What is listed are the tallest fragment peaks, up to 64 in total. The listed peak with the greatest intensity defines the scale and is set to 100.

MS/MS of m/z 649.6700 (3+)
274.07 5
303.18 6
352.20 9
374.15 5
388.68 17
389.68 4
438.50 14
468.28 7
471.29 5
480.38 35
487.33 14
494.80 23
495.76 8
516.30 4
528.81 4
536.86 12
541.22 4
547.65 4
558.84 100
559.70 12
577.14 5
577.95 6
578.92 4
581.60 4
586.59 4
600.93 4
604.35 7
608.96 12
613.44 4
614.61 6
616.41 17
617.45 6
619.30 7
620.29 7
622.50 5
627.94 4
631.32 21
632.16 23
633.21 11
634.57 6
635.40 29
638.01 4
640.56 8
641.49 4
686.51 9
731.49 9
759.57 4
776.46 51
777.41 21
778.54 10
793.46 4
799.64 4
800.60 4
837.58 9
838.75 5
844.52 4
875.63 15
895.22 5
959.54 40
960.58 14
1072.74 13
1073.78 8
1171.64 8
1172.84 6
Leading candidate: [Carbamidomethyl]-TDTRAEIDLVC[Carbamidomethyl]ELAKR
Estimated confidence: 0.75
Close rivals: TD[Carbamidomethyl]TRAEIDLVC[Carbamidomethyl]ELAKR - 0.10
The peaks do not settle the modification site.
Source protein: Monofunctional C1-tetrahydrofolate synthase, mitochondrial (Mthfd1l, Q3V3R1)
Protein positions: 803-818
Organism: Mus musculus
Measured neutral mass: 1945.988 Da
What each peak is, assuming the first:
ion	m/z
b2	274.07
y2	303.18
y6^2	388.68
y7^2	438.50
b8^2	480.38
y4	487.33
y8^2	494.80
b9^2	536.86
y14^3	558.84
b10^2	586.59
y10^2	608.96
y5	616.41
y5 isotope	617.45
b6	731.49
y6-NH3	759.57
y6	776.46
y6 isotope	777.41
y14^2	837.58
b7	844.52
y7	875.63
y15^2	895.22
b8	959.54
b8 isotope	960.58
b9	1072.74
b9 isotope	1073.78
b10	1171.64

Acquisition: In terms of species, the sample is from Mus musculus. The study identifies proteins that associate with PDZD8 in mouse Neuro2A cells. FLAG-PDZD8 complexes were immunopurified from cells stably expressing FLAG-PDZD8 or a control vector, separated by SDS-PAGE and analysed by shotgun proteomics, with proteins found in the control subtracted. Recorded for this sample: strain: Neuro2A; material: cells; extract: anti-FLAG immunoprecipitate. Proteolytic enzyme: trypsin. Source instrument: LTQ Orbitrap. Low-resolution MS/MS; allow 0.5 m/z on fragment masses.